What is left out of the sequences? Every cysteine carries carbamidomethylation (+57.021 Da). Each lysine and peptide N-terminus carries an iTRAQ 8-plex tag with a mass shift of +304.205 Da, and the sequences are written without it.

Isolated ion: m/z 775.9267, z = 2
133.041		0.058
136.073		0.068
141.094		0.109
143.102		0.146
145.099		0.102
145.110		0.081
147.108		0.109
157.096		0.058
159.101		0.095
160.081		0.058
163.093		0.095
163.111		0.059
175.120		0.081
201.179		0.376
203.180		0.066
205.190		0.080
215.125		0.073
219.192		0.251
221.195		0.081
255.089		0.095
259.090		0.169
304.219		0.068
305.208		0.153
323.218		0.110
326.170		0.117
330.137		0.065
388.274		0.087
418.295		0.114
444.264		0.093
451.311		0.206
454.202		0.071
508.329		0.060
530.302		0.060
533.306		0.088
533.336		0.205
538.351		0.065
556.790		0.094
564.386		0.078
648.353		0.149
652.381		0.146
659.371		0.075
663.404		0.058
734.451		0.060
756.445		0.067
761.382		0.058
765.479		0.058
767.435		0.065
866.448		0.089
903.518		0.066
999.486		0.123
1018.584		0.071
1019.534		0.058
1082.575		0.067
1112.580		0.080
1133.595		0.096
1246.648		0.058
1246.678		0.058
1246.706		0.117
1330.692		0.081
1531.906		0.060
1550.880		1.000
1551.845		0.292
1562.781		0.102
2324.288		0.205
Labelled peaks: y1 = 451.311, y2 = 538.351, y4 = 756.445, y5 = 903.518, y7 = 1133.595, b1 = 418.295, b3 = 648.353, b5 = 866.448, prec-NH3^2+ = 767.435, tag ion = 305.208
Proposed peptide: LN[+0.9840]DFAFSK
Estimated probability: 0.65
Also possible: other 0.35

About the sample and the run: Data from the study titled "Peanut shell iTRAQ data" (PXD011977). The sample was obtained from Arachis hypogaea. Experimental condition: run type: fraction series; material: shell; extract: high-pH reversed-phase peptide fraction; itraq channels: mixed treatment conditions. enzyme=trypsin. For these measurements the instrument was TripleTOF 5600.